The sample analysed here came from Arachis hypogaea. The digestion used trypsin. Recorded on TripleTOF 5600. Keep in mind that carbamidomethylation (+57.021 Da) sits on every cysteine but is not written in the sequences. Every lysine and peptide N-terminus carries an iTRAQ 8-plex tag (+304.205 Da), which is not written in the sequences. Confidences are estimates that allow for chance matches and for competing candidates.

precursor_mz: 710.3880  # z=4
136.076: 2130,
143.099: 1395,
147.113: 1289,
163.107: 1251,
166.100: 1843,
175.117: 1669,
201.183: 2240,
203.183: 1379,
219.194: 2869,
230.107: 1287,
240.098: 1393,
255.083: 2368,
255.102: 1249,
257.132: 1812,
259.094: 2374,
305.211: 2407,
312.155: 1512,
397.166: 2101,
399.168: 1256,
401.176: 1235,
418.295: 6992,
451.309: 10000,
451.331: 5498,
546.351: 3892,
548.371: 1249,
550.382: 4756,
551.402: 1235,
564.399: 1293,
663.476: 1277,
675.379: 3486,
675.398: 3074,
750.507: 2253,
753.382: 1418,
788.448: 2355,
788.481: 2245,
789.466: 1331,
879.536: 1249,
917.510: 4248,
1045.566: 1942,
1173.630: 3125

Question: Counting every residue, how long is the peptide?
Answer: Residues: 20.

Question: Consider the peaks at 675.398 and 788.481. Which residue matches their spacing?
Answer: A gap of 113.083 fits leucine or isoleucine (L/I), residue mass 113.084.

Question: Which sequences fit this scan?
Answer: IQELEQQITNASTQAESLVK
Match probability: 99%
Could also be: none

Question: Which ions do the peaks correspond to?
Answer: 305.211: tag ion, 418.295: b1, 451.309: y1, 546.351: b2, 550.382: y2, 663.476: y3, 675.398: b3, 750.507: y4, 788.481: b4, 879.536: y5, 917.510: b5, 1045.566: b6, 1173.630: b7

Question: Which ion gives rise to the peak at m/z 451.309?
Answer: Peak m/z 451.309 -> y1: the last residue (K), charge 1+.

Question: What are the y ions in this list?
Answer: y1, y2, y3, y4 and y5.

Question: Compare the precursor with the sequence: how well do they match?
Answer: Calculated m/z: 710.3972; error: -12.9 ppm.

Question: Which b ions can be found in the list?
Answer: b1, b2, b3, b4, b5, b6 and b7.